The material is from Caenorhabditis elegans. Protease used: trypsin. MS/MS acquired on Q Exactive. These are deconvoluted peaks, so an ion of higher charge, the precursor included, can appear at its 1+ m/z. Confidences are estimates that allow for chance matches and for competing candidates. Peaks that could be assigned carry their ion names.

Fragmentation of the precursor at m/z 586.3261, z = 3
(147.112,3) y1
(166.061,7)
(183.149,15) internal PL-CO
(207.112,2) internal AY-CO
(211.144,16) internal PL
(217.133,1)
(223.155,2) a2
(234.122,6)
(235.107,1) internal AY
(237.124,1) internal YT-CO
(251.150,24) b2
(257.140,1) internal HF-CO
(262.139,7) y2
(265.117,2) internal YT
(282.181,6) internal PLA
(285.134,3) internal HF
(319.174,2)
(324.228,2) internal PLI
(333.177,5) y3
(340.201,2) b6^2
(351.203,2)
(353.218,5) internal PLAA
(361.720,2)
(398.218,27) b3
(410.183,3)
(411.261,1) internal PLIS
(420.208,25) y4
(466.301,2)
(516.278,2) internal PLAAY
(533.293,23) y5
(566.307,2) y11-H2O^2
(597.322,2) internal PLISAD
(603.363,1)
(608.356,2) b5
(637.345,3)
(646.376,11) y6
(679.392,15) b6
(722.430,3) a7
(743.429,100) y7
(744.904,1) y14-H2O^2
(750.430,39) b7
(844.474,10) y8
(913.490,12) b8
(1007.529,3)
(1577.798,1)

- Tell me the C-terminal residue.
  Lysine [K].

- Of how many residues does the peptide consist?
  16 residues in total.

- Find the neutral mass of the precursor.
  The neutral mass is 1755.956 Da, from (m/z − 1.00728) × 3.

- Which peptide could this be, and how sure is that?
  IHFPLAAYTPLISADK [99%]

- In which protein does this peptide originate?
  Tubulin alpha chain (tba-1, H2L2E8), residues 268 to 283.

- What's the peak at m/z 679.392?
  m/z 679.392 corresponds to b6, i.e. the first 6 residues (IHFPLA), charge 1+.

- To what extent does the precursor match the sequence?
  The computed m/z is 586.3259; the error is therefore +0.3 ppm.

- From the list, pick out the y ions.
  y1, y2, y3, y4, y5, y6, y7 and y8.